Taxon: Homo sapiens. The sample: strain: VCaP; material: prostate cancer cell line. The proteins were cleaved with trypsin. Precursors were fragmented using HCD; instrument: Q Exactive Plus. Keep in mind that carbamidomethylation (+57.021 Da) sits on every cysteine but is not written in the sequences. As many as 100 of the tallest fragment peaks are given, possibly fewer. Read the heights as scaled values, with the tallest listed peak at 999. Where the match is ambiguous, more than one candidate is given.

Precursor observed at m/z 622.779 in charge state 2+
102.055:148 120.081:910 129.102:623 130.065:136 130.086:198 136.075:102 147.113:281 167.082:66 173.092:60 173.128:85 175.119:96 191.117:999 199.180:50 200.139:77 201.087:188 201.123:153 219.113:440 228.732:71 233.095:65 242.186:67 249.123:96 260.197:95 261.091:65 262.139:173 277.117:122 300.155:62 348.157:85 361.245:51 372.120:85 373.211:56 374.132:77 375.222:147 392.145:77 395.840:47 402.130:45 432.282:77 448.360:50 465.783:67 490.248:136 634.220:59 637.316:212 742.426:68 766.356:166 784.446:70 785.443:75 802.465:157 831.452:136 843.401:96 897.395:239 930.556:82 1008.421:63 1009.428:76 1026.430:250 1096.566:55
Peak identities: 102.055: imm E | 120.081: imm F | 129.102: y1-H2O | 130.086: y1-NH3 | 147.113: y1 | 191.117: a2 | 219.113: b2 | 233.095: EM-CO internal | 249.123: FE-CO internal | 261.091: EM internal | 262.139: y2 | 277.117: FE internal | 348.157: b3 | 374.132: EFD-H2O internal | 375.222: y3 | 392.145: EFD internal | 490.248: y4 | 637.316: y5 | 766.356: y6 | 897.395: y7 | 1008.421: y8-H2O | 1009.428: y8-NH3 | 1026.430: y8
Peptide call: AFEMEFDLDK 0.99
PTMs: none
Molecular formula: C56H81N11O19S
Explained intensity: 69%
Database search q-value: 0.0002
Protein match: F-actin-uncapping protein LRRC16A (CARMIL1, Q5VZK9)
Residues whose order the peaks leave open: A1-F2